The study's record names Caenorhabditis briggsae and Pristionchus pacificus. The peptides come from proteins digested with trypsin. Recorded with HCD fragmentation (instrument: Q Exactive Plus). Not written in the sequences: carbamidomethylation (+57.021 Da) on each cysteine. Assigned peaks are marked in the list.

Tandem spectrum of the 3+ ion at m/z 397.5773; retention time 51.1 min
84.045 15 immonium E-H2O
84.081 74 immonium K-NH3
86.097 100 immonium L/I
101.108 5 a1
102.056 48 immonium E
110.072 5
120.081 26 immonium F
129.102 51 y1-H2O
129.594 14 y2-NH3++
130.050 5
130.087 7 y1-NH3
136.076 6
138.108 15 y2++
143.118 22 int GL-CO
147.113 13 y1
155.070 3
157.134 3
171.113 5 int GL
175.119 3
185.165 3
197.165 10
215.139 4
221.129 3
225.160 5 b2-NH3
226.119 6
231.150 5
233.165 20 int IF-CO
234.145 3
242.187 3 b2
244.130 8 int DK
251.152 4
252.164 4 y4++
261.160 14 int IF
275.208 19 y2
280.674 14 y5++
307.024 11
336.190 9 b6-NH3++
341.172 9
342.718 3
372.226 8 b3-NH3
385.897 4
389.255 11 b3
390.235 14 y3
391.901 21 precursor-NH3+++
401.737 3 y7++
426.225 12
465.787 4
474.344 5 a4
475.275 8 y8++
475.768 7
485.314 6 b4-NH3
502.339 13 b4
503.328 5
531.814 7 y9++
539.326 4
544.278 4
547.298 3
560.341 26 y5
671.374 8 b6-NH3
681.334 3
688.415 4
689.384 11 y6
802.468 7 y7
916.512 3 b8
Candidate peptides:
* KIFLEGLDKK (99%)
Modified residues: none; Elemental formula: C56H95N13O15; Calculated monoisotopic mass: 1189.7071 Da; Precursor error: +2.5 ppm; Share of listed intensity explained: 82%; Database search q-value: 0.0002; Precursor neutral mass: 1189.710 Da; Order not shown by the fragments: none